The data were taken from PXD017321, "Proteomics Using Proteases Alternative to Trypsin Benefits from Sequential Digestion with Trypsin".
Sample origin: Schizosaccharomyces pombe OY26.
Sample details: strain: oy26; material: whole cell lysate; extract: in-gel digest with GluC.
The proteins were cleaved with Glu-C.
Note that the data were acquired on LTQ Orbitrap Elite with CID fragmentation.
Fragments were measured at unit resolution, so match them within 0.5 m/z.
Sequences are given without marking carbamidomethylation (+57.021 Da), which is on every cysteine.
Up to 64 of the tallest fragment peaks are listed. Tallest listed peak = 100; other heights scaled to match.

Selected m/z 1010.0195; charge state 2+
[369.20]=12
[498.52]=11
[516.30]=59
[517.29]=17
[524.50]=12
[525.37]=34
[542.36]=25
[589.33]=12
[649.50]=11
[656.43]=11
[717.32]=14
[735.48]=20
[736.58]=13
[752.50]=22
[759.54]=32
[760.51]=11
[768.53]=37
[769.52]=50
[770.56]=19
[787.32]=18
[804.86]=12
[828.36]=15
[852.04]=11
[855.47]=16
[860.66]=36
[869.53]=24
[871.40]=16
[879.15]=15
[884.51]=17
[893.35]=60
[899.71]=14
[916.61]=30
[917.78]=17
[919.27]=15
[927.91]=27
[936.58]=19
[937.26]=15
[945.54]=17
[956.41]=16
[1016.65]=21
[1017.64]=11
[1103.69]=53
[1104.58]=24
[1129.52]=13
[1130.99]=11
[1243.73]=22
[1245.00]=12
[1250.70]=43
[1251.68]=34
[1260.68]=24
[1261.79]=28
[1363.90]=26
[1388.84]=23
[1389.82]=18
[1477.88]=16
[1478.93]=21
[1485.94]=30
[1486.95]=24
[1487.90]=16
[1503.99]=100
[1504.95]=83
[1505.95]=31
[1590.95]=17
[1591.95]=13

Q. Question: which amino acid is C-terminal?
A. The residue is glutamate (E).

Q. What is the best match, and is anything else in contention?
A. WNKLNLFTGWKDPALSE [99%]

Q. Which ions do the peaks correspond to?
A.
y5 516.30
y5 isotope 517.29
b4-H2O 524.50
b4-NH3 525.37
b4 542.36
b5 656.43
b6-NH3 752.50
y7 759.54
y7 isotope 760.51
b6 769.52
b6 isotope 770.56
b15^2+ 893.35
b7-NH3 899.71
b7 916.61
b7 isotope 917.78
y8 945.54
y10 1103.69
y10 isotope 1104.58
b10-NH3 1243.73
y11 1250.70
y11 isotope 1251.68
b10 1260.68
y12 1363.90
b11 1388.84
b11 isotope 1389.82
y13 1477.88
b12-H2O 1485.94
b12-H2O isotope 1486.95
b12 1503.99
b12 isotope 1504.95
y14 1590.95
y14 isotope 1591.95

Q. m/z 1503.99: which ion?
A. m/z 1503.99 = b12; the first 12 residues (WNKLNLFTGWKD), charge 1+.